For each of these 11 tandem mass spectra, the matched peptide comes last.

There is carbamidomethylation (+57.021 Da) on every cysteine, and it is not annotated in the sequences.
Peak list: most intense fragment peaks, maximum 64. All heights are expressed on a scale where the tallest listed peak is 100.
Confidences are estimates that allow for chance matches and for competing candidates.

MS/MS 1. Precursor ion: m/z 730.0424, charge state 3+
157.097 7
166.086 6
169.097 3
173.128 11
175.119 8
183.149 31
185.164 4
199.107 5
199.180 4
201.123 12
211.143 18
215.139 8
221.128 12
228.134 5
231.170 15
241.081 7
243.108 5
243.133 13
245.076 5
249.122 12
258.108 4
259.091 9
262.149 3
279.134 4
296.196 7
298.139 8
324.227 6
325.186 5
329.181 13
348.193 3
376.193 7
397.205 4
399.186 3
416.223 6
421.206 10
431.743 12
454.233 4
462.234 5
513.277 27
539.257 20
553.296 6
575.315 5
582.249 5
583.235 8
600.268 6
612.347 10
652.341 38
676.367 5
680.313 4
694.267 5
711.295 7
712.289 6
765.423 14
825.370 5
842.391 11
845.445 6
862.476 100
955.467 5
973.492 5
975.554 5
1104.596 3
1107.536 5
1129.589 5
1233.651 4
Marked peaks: 175.119 [y1], 183.149 [int. LP-CO], 211.143 [int. LP], 215.139 [int. EL-CO], 228.134 [int. LN], 241.081 [int. EE-H2O], 243.108 [int. NQ], 243.133 [int. EL], 245.076 [b2], 258.108 [int. QE], 259.091 [int. EE], 262.149 [y2], 324.227 [int. LPI], 376.193 [y3], 431.743 [y7 2+], 539.257 [y4], 582.249 [b5-H2O], 583.235 [b5-NH3], 600.268 [b5], 652.341 [y5], 711.295 [b6-H2O], 712.289 [b6-NH3], 765.423 [y6], 825.370 [b7-NH3], 842.391 [b7], 845.445 [y7-NH3], 862.476 [y7], 955.467 [b8], 975.554 [y8], 1104.596 [y9], 1233.651 [y10]
Proposed sequence: EDLNQELLEELPILYNSR (prob. 99%)
Bond coverage: 13 of 17

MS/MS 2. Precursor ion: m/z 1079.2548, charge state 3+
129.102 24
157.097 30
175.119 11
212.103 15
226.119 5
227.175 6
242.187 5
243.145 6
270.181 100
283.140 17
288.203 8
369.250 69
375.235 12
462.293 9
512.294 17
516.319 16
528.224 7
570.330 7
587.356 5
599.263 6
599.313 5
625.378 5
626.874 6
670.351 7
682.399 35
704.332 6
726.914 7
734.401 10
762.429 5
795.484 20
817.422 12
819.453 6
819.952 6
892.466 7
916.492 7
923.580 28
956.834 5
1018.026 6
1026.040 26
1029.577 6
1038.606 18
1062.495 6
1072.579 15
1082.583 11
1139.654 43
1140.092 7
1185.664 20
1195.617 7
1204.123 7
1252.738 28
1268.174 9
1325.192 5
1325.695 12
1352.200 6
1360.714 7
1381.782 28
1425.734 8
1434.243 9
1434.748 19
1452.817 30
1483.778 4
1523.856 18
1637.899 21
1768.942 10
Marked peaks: 129.102 [a1], 157.097 [b1], 175.119 [y1], 212.103 [int. PN], 242.187 [a2], 243.145 [int. NK], 270.181 [b2], 283.140 [int. PNA], 288.203 [y2], 369.250 [b3], 375.235 [y3], 462.293 [y8 2+], 512.294 [y4], 516.319 [b4], 528.224 [int. PNAMN], 570.330 [y10 2+], 587.356 [b5], 599.263 [int. PNAMNA], 625.378 [y5], 626.874 [y11 2+], 682.399 [y6], 726.914 [y13 2+], 734.401 [b13 2+], 762.429 [y14 2+], 795.484 [y7], 819.453 [y15 2+], 819.952 [y15 2+ isotope], 892.466 [b16 2+], 923.580 [y8], 1026.040 [y19 2+], 1038.606 [y9], 1072.579 [b9], 1082.583 [y20 2+], 1139.654 [y10], 1140.092 [y21 2+], 1185.664 [b10], 1195.617 [y22-NH3 2+], 1204.123 [y22 2+], 1252.738 [y11], 1268.174 [y23 2+], 1325.192 [y24 2+], 1325.695 [y24 2+ isotope], 1352.200 [y25-NH3 2+], 1360.714 [y25 2+], 1381.782 [y12], 1425.734 [y26-NH3 2+], 1434.243 [y26 2+], 1434.748 [y26 2+ isotope], 1452.817 [y13], 1483.778 [y27 2+], 1523.856 [y14], 1637.899 [y15], 1768.942 [y16]
Proposed sequence: [Carbamyl]-LLVFANKQDLPNAMNAAEITDKLGLHSLR (prob. 99%)
Bond coverage: 26 of 28

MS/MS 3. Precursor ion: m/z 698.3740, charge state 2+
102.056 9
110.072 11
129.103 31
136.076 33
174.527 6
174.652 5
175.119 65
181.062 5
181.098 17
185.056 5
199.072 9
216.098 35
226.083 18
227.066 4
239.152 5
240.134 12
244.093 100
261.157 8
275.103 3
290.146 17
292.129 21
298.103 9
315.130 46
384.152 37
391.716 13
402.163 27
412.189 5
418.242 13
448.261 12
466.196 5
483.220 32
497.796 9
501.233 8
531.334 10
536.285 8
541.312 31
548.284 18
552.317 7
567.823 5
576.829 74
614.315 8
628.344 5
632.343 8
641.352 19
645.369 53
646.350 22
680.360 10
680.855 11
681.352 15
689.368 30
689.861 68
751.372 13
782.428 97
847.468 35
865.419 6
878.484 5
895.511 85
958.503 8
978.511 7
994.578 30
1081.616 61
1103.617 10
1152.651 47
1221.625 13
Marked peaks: 102.056 [immonium E], 110.072 [immonium H], 175.119 [y1], 216.098 [a2], 226.083 [b2-H2O], 227.066 [b2-NH3], 244.093 [b2], 290.146 [y2], 298.103 [b3-NH3], 315.130 [b3], 384.152 [b4-H2O], 391.716 [y6 2+], 402.163 [b4], 418.242 [y3], 448.261 [y7 2+], 483.220 [b5-H2O], 497.796 [y8 2+], 501.233 [b5], 541.312 [y9 2+], 567.823 [y10-H2O 2+], 576.829 [y10 2+], 614.315 [b6], 628.344 [y5-NH3], 632.343 [y11-H2O 2+], 641.352 [y11 2+], 645.369 [y5], 689.368 [p-H2O 2+], 689.861 [p-NH3 2+], 751.372 [b7], 782.428 [y6], 865.419 [b8], 878.484 [y7-NH3], 895.511 [y7], 978.511 [b9], 994.578 [y8], 1081.616 [y9], 1152.651 [y10], 1221.625 [b11]
Proposed sequence: NEASVLHNLKDR (prob. 99%)
Bond coverage: 11 of 11

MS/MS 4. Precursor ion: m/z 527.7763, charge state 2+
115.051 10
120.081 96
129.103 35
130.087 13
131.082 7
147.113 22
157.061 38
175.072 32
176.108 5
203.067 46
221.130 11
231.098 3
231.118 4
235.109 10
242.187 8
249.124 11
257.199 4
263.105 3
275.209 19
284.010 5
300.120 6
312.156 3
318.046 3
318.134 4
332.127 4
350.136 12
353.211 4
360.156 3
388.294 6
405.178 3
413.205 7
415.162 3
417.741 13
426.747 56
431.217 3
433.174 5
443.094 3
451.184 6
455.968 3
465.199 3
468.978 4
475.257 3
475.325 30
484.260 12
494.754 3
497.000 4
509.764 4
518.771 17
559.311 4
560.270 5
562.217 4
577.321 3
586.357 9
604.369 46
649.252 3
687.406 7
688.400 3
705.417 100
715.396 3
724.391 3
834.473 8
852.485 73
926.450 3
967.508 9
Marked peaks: 120.081 [immonium F], 129.103 [y1-H2O], 130.087 [y1-NH3], 147.113 [y1], 175.072 [a2], 203.067 [b2], 221.130 [int. FT-CO], 231.098 [int. TE], 235.109 [int. DF-CO], 242.187 [int. LK], 249.124 [int. FT], 257.199 [y2-H2O], 263.105 [int. DF], 275.209 [y2], 300.120 [int. TES-H2O], 318.134 [int. TES], 332.127 [b3-H2O], 350.136 [b3], 353.211 [y6 2+], 388.294 [y3], 417.741 [y7-H2O 2+], 426.747 [y7 2+], 431.217 [int. TESL], 433.174 [b4-H2O], 451.184 [b4], 465.199 [int. FTES], 475.257 [y8-H2O 2+], 475.325 [y4], 484.260 [y8 2+], 518.771 [p-H2O 2+], 562.217 [b5-H2O], 586.357 [y5-H2O], 604.369 [y5], 649.252 [b6-H2O], 687.406 [y6-H2O], 705.417 [y6], 834.473 [y7-H2O], 852.485 [y7], 967.508 [y8]
Proposed sequence: SDFTESLKK (prob. 99%)
Bond coverage: 8 of 8

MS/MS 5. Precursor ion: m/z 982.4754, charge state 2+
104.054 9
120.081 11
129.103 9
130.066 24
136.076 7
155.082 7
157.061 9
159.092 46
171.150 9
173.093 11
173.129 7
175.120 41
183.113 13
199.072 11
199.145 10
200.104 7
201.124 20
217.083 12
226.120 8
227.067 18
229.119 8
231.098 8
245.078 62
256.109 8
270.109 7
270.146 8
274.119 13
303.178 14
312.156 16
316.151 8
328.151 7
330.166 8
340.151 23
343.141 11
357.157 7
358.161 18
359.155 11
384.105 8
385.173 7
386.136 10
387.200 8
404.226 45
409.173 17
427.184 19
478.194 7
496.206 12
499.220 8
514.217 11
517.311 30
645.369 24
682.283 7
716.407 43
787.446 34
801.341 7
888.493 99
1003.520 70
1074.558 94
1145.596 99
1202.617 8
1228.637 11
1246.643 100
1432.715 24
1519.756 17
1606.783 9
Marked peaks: 155.082 [int. TA-H2O], 159.092 [immonium W], 173.093 [int. TA], 173.129 [int. LS-CO], 175.120 [y1], 183.113 [int. LS-H2O], 200.104 [int. AQ], 201.124 [int. LS], 217.083 [a2], 227.067 [b2-H2O], 229.119 [int. DL], 245.078 [b2], 256.109 [int. SW-H2O], 274.119 [int. SW], 303.178 [y2], 316.151 [int. DLS], 330.166 [a3], 340.151 [b3-H2O], 358.161 [b3], 359.155 [int. TAAD], 387.200 [y3-NH3], 404.226 [y3], 427.184 [b4-H2O], 514.217 [b5-H2O], 517.311 [y4], 645.369 [y5], 716.407 [y6], 787.446 [y7], 801.341 [b7-H2O], 888.493 [y8], 1003.520 [y9], 1074.558 [y10], 1145.596 [y11], 1228.637 [y12-H2O], 1246.643 [y12], 1432.715 [y13], 1519.756 [y14], 1606.783 [y15]
Proposed sequence: EDLSSWTAADTAAQITQR (prob. 99%)
Bond coverage: 16 of 17

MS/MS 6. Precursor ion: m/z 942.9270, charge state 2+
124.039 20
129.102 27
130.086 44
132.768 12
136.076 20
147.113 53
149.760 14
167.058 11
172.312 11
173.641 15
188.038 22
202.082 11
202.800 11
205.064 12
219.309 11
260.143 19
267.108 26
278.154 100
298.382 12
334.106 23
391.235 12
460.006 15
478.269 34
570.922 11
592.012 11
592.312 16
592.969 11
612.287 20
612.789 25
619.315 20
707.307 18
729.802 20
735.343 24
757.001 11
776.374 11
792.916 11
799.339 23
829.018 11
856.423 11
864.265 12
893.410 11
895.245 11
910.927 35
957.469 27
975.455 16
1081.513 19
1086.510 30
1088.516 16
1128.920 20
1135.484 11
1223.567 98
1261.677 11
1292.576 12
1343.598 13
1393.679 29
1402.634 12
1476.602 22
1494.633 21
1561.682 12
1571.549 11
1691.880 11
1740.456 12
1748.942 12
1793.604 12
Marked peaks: 129.102 [y1-H2O], 130.086 [y1-NH3], 136.076 [immonium Y], 147.113 [y1], 202.082 [int. NS], 205.064 [b2], 260.143 [y2-H2O], 267.108 [int. HE], 278.154 [y2], 334.106 [b3], 391.235 [y3], 478.269 [y4], 592.312 [y5], 612.287 [y10 2+], 612.789 [y10 2+ isotope], 735.343 [b8-CH4SO], 776.374 [y14 2+], 799.339 [b8], 856.423 [y7], 910.927 [p-CH4SO 2+], 957.469 [y8], 1086.510 [y9], 1223.567 [y10], 1393.679 [y12], 1476.602 [b14-H2O], 1494.633 [b14]
Proposed sequence: GM[Oxidation]ESAGIHETTYNSIMK (prob. 99%)
Bond coverage: 12 of 16

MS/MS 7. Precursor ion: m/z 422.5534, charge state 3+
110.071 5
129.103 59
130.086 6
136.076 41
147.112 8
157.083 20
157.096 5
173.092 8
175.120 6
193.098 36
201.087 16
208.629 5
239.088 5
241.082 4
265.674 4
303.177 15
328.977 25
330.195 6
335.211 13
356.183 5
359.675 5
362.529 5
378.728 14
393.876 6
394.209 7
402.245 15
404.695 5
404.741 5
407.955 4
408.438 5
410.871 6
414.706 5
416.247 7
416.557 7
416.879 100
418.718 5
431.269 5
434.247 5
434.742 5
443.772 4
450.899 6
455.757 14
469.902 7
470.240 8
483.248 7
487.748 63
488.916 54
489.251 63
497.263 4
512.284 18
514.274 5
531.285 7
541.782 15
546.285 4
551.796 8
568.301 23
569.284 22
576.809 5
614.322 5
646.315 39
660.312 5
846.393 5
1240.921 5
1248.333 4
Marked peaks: 136.076 [immonium Y], 175.120 [y1], 303.177 [y2], 359.675 [b6-NH3 2+], 402.245 [y3], 416.879 [p-NH3 3+], 487.748 [y8 2+], 531.285 [y4], 569.284 [y9 2+], 646.315 [y5], 846.393 [y7]
Proposed sequence: KYKAEDEVQR (prob. 99%)
Bond coverage: 8 of 9

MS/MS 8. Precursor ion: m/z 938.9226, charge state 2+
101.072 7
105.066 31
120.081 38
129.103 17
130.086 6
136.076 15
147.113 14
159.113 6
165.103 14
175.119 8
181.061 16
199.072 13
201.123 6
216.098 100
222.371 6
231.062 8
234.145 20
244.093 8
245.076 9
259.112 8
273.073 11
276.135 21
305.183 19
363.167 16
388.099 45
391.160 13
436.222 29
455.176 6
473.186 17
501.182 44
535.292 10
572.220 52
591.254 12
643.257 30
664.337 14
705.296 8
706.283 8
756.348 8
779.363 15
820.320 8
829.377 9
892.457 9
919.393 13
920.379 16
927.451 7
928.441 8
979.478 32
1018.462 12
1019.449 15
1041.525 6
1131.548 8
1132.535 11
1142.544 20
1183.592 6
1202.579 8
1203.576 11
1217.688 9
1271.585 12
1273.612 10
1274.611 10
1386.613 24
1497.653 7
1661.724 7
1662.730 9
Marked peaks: 101.072 [immonium Q], 120.081 [immonium F], 129.103 [y1-H2O], 130.086 [y1-NH3], 136.076 [immonium Y], 147.113 [y1], 199.072 [b2-NH3], 201.123 [int. SL], 216.098 [b2], 234.145 [y2], 244.093 [int. QD], 245.076 [int. DE], 276.135 [int. QF], 305.183 [y3], 363.167 [b3], 391.160 [int. FQD], 436.222 [y4], 535.292 [y5], 664.337 [y6], 779.363 [y7], 979.478 [y9], 1142.544 [y10], 1271.585 [y11], 1386.613 [y12], 1497.653 [y13-NH3]
Proposed sequence: SQFQDEYSLDEVMASK (prob. 90%)
Bond coverage: 13 of 15

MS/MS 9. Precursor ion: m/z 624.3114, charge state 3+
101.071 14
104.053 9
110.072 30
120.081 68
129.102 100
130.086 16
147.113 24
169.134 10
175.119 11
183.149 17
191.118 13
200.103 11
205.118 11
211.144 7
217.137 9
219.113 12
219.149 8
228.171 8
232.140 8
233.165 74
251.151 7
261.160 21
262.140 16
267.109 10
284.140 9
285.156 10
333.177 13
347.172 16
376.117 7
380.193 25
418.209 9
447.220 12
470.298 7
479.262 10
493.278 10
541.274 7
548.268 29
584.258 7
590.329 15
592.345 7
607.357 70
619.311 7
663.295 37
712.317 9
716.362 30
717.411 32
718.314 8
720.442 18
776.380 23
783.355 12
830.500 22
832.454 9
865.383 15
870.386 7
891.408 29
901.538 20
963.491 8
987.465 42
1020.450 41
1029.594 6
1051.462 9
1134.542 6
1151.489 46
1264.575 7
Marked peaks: 104.053 [immonium M], 110.072 [immonium H], 129.102 [y1-H2O], 130.086 [y1-NH3], 147.113 [y1], 211.144 [b2-NH3], 228.171 [b2], 262.140 [y2], 333.177 [y3], 376.117 [int. MED], 380.193 [int. IEH], 447.220 [y4], 470.298 [b4], 479.262 [int. VIEH], 493.278 [int. IEHI], 548.268 [y5], 590.329 [b5-NH3], 607.357 [b5], 663.295 [y6], 720.442 [b6], 776.380 [y7], 891.408 [y8], 963.491 [b8-NH3], 1020.450 [y9], 1151.489 [y10], 1264.575 [y11]
Proposed sequence: KVIEHIMEDLDTNADK (prob. 99%)
Bond coverage: 13 of 15

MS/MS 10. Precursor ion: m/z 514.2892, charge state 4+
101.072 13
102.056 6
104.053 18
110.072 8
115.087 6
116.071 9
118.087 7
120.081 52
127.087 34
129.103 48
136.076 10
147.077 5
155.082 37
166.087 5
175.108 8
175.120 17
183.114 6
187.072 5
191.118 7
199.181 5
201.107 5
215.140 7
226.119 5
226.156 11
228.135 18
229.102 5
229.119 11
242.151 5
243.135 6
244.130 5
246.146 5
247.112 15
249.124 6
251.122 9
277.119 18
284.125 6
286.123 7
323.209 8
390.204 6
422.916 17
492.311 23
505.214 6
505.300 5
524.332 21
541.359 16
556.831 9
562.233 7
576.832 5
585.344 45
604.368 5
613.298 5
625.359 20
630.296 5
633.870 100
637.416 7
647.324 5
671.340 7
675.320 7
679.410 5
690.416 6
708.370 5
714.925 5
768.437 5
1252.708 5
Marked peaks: 102.056 [immonium E], 104.053 [immonium M], 120.081 [immonium F], 127.087 [a2], 155.082 [b2], 175.120 [y1], 187.072 [int. GE], 201.107 [int. PM-CO], 215.140 [int. EL-CO], 229.102 [int. PM], 243.135 [int. EL], 249.124 [int. FE-CO], 277.119 [int. FE], 284.125 [int. PGE], 286.123 [b3], 390.204 [int. FEL], 422.916 [y11 3+], 492.311 [y8 2+], 505.214 [int. PMFE], 524.332 [y4-NH3], 541.359 [y4], 556.831 [y9 2+], 562.233 [b5], 576.832 [y10-NH3 2+], 585.344 [y10 2+], 613.298 [int. PGESNK], 625.359 [y11-NH3 2+], 633.870 [y11 2+], 637.416 [y5-NH3], 647.324 [a6], 675.320 [b6], 690.416 [y12 2+]
Proposed sequence: GPMFELLPGESNKIPRLR (prob. 99%)
Bond coverage: 10 of 17

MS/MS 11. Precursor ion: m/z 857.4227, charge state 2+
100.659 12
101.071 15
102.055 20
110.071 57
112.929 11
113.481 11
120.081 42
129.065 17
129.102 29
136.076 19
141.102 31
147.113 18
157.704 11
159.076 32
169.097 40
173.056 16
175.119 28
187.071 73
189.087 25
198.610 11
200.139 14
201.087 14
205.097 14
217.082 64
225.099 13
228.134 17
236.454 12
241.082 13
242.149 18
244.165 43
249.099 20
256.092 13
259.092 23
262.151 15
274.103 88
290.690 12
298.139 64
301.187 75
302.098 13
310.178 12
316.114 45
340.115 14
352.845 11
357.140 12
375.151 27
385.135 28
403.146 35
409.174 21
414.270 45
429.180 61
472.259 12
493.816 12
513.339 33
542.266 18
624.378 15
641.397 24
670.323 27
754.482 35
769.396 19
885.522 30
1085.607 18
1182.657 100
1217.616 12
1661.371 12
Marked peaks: 101.071 [immonium Q], 102.055 [immonium E], 129.102 [y1-H2O], 147.113 [y1], 189.087 [a2], 217.082 [b2], 244.165 [y2], 256.092 [b3-H2O], 274.103 [b3], 298.139 [int. EPA], 301.187 [y3], 302.098 [int. DGE], 316.114 [int. GEE], 375.151 [a4], 385.135 [b4-H2O], 403.146 [b4], 414.270 [y4], 429.180 [int. PAEM], 472.259 [int. MIQV], 513.339 [y5], 542.266 [int. PAEMI], 641.397 [y6], 670.323 [int. PAEMIQ], 754.482 [y7], 885.522 [y8], 1085.607 [y10], 1182.657 [y11]
Proposed sequence: TDGEEPAEMIQVLGPK (prob. 99%)
Bond coverage: 13 of 15

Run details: Derived from Homo sapiens. Frag. method: HCD.